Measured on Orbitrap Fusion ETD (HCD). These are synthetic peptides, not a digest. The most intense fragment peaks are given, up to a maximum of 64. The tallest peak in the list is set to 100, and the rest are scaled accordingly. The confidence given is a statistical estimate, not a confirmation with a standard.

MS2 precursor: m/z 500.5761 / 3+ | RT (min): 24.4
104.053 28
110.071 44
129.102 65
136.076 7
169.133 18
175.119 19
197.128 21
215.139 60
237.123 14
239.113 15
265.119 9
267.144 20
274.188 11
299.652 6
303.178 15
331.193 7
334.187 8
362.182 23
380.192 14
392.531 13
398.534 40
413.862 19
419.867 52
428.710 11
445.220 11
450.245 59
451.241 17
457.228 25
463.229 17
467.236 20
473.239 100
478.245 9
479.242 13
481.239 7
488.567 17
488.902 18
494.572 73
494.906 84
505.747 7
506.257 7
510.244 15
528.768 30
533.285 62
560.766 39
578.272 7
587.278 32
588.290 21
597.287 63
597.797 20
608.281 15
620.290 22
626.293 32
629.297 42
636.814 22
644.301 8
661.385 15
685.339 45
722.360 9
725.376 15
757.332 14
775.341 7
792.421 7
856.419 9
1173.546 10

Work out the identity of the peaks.
104.053 -> Imm-M, 110.071 -> Imm-H, 136.076 -> Imm-Y, 175.119 -> y1, 215.139 -> a2, 237.123 -> TY-CO internal, 239.113 -> HT internal, 265.119 -> TY internal, 303.178 -> y2, 362.182 -> b3-H2O, 380.192 -> b3, 419.867 -> y9^3, 428.710 -> y6^2, 450.245 -> y3, 451.241 -> y3 13C, 463.229 -> b4-H2O, 478.245 -> y7-CH4SO^2, 479.242 -> p-CH4SO^3, 481.239 -> b4, 494.572 -> p-H2O^3, 494.906 -> p-NH3^3, 510.244 -> y7^2, 528.768 -> y8-CH4SO^2, 533.285 -> y4-CH4SO, 560.766 -> y8^2, 597.287 -> y4, 620.290 -> y9-H2O^2, 626.293 -> b5-H2O, 629.297 -> y9^2, 644.301 -> b5, 661.385 -> y5-CH4SO, 725.376 -> y5, 757.332 -> b6-H2O, 775.341 -> b6, 792.421 -> y6-CH4SO, 856.419 -> y6

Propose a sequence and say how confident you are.
EIHTYMKM(ox)FQR
Chance of being right: 0.99